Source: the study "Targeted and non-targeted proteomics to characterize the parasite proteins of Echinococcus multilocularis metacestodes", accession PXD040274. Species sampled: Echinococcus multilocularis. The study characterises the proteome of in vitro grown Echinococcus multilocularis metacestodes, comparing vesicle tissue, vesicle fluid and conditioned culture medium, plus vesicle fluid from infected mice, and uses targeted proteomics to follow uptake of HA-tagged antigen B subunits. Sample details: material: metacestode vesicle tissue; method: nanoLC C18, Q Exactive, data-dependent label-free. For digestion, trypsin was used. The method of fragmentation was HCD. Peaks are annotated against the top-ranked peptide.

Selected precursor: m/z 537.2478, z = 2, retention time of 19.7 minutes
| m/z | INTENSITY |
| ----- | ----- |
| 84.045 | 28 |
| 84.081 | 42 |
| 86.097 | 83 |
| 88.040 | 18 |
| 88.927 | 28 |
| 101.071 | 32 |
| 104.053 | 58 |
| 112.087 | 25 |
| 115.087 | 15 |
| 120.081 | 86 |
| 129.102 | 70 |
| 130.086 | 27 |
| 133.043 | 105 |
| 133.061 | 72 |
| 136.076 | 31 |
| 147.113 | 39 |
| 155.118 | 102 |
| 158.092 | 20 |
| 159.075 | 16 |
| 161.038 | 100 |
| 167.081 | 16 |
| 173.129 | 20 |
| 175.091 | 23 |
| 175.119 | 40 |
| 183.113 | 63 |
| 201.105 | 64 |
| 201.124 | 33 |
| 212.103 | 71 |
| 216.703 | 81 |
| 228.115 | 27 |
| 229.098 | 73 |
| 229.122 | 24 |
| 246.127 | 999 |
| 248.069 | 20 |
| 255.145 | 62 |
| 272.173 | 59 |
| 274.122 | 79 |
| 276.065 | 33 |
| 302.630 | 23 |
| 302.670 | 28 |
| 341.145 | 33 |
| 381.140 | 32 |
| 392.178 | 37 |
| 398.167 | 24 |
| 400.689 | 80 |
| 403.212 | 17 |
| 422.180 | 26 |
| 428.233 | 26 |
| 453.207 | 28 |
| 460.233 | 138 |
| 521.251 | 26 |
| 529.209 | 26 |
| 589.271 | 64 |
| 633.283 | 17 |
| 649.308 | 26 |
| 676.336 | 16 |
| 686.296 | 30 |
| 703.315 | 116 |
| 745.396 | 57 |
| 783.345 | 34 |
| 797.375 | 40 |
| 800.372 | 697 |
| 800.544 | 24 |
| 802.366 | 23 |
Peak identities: 175.119 -> y1 +R; 272.173 -> y2 +P; 403.212 -> y3 +M; 460.233 -> y4 +G; 589.271 -> y5 +E; 703.315 -> y6 +N; 800.372 -> y7 +P; 400.689 -> y7++; 274.122 -> b2 +C(+57.02)I; 158.092 -> y1-NH3; 255.145 -> y2-NH3; 686.296 -> y6-NH3; 783.345 -> y7-NH3; 392.178 -> y7-NH3++; 133.043 -> a1; 246.127 -> a2; 201.105 -> internal MP-CO; 212.103 -> internal PN; 229.098 -> internal MP; 341.145 -> internal PNE; 398.167 -> internal PNEG; 529.209 -> internal PNEGM; 84.045 -> Imm-E-H2O; 86.097 -> Imm-L/I; 104.053 -> Imm-M; 112.087 -> Imm-R-NH3
Sequence: C(+57.02)IPNEGMPR (very high)
Modifications: carbamidomethylation on C1
Molecular formula: C43H72N14O14S2
Monoisotopic mass: 1072.4794 Da
Bond coverage: 7 of 8
Protein match: DnaJ subfamily A (EmuJ_000101800, A0A087VYQ3)
Protein positions: 304-312
Precursor neutral mass: 1072.481 Da
Order not fixed by the main ion series: C1-I2